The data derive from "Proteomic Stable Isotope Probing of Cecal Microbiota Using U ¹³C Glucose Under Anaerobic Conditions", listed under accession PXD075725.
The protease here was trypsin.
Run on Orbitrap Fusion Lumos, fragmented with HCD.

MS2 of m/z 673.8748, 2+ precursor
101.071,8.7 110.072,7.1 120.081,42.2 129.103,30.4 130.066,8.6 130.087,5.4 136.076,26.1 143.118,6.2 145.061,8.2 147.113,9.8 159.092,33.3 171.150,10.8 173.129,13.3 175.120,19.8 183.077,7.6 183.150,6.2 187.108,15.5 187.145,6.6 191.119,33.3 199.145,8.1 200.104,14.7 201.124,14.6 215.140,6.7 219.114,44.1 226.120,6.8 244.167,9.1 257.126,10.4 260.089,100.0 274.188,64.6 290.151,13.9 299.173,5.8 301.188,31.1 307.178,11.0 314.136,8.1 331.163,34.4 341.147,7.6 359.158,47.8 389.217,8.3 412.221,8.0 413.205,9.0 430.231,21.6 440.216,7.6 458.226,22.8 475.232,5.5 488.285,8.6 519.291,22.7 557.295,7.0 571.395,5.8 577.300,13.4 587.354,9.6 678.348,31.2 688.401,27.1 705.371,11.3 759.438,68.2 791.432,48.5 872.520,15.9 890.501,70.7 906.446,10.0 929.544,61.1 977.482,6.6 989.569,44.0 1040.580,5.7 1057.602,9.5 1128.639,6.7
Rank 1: FAAQGIATVVDVR (99%)
PTMs: none
Chemical formula: C60H99N17O18
Calculated monoisotopic mass: 1345.7354 Da
Backbone bonds with an ion: 11 of 12
Neutral mass: 1345.735 Da
Residues the ladder does not order: F1-A2
Assigned peaks: y(7) at 759.44, y(2) at 274.19, y(9) at 929.54, b(2) at 219.11, immonium F at 120.08, a(2) at 191.12, y(6) at 688.40, y(1) at 175.12, y(8) at 872.52, b(3) at 290.15, int. AQG at 257.13, y(5) at 587.35, y(10) at 1057.60, immonium Q at 101.07, y(4) at 488.29, y(3) at 389.22, y(11) at 1128.64, int. QGI at 299.17, y(10)-NH3 at 1040.58, b(5) at 475.23
Looks chimeric with: SGDVVVITFEGPK (2+, m/z 674.36): b(2) at 145.06, y(1) at 147.11, y(2) at 244.17, b(3) at 260.09, y(3) at 301.19, b(4) at 359.16, y(4) at 430.23, b(5) at 458.23, b(6) at 557.30, y(5) at 577.30, y(6) at 678.35, y(7) at 791.43, y(8) at 890.50, y(9) at 989.57